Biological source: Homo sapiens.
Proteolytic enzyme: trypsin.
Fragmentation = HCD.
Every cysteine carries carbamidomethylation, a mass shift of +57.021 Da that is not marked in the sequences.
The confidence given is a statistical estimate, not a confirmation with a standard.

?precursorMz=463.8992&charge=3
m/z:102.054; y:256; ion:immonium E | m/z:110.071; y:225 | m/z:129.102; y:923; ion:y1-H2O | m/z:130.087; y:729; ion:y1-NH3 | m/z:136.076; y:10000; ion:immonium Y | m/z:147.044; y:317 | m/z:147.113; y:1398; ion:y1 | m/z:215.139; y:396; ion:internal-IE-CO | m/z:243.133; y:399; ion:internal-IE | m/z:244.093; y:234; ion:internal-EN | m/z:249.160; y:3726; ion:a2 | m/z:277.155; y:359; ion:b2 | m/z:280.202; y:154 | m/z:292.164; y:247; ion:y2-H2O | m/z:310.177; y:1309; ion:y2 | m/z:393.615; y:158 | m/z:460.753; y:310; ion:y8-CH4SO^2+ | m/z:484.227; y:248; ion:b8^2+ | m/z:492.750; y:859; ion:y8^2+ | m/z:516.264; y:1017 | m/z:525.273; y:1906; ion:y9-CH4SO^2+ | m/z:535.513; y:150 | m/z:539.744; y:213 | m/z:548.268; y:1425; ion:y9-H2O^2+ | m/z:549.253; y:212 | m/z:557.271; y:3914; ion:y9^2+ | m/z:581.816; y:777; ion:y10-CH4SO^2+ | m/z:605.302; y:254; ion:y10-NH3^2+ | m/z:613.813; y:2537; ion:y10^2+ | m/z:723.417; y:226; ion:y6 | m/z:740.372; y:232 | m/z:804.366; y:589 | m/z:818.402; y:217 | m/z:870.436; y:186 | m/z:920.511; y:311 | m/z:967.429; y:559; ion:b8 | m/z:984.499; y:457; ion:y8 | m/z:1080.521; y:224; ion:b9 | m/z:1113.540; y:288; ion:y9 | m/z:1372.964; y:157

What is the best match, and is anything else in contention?
YIENM(ox)SRGIYK - 99%